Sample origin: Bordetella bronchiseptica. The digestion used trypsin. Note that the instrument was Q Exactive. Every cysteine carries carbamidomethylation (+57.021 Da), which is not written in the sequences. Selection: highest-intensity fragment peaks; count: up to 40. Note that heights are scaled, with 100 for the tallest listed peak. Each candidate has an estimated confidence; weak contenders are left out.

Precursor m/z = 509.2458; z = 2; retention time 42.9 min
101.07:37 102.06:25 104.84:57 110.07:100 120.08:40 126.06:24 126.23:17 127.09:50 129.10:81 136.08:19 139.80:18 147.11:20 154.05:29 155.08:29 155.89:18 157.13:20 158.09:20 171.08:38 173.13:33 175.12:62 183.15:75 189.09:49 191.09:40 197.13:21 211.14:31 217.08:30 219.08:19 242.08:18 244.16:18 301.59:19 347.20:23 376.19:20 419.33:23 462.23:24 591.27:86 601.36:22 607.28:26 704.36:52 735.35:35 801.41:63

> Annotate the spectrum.
591.27 y5, 801.41 y7, 175.12 y1, 704.36 y6, 189.09 a2, 217.08 b2, 102.06 Imm-E, 462.23 y4, 347.20 y3, 158.09 y1-NH3

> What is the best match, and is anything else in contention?
SEPIEDTAR (very strong)

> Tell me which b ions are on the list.
b2.

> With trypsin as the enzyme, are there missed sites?
No missed cleavages.